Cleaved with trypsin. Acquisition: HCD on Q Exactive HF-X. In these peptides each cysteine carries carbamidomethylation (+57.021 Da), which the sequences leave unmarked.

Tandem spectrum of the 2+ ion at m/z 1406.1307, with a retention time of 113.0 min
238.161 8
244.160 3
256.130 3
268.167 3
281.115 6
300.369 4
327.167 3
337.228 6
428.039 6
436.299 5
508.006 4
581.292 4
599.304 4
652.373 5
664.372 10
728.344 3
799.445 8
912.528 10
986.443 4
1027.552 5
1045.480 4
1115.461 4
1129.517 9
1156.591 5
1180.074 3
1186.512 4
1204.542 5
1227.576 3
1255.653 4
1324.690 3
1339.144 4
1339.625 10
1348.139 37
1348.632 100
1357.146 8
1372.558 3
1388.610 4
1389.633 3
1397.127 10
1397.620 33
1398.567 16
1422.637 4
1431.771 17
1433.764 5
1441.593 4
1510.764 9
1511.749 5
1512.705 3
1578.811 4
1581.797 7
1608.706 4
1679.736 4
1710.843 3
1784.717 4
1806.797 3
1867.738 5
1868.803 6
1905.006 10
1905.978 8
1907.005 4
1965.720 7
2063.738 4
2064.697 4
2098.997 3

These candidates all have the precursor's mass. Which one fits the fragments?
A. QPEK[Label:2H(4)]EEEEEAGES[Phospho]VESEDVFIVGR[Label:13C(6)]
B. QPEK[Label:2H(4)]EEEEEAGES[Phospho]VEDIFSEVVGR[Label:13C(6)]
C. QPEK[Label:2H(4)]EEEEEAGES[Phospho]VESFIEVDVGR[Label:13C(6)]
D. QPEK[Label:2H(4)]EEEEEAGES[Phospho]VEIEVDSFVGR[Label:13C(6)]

Pick B, QPEK[Label:2H(4)]EEEEEAGES[Phospho]VEDIFSEVVGR[Label:13C(6)]. Matched b and y ions: 9 for A, 13 for B, 9 for C and 9 for D.

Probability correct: 99%
Peak identities: parent-NH3++ = 1397.620, y8 = 912.528, parent-H2O++ = 1397.127, y14-H3PO4 = 1510.764, parent-H3PO4++ = 1357.146, y2 = 238.161, y7 = 799.445, y15-H3PO4 = 1581.797, y3 = 337.228, y6 = 652.373, y4 = 436.299, y9 = 1027.552, y10 = 1156.591, y12 = 1422.637, b10-NH3 = 1186.512, b9-NH3 = 1115.461, b8-NH3 = 986.443, y15 = 1679.736, y11 = 1255.653, y14 = 1608.706, b5-NH3 = 599.304, b15 = 1784.717, b6-NH3 = 728.344, y12-H3PO4 = 1324.690, b12-NH3 = 1372.558, y16-H3PO4 = 1710.843, y21-H3PO4++ = 1180.074, a3 = 327.167